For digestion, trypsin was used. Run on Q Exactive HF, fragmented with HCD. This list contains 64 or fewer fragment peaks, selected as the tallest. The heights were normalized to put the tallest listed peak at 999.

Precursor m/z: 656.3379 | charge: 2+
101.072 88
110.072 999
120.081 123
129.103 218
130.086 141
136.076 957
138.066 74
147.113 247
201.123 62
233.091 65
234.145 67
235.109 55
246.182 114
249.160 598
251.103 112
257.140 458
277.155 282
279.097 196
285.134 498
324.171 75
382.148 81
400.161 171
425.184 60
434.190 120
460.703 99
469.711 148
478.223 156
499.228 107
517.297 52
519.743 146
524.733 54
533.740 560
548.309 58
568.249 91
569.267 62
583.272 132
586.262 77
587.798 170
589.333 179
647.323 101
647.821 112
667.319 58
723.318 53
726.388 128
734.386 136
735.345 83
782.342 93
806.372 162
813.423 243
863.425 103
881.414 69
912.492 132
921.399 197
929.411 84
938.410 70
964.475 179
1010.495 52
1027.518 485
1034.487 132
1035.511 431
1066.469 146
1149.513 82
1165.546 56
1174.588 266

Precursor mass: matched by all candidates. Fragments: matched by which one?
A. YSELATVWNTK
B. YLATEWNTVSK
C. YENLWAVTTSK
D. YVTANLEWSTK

The answer is YLATEWNTVSK, option B. The number of matched b and y ions is 3 for A, 9 for B, 3 for C and 2 for D.

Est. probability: 0.90
Peak labels: y1-H2O 129.103; y1-NH3 130.086; Y immonium 136.076; y1 147.113; y2 234.145; a2 249.160; b2 277.155; y5 548.309; p-H2O²⁺ 647.323; p-NH3²⁺ 647.821; y6 734.386; y7 863.425; y8 964.475; y9 1035.511; b10 1165.546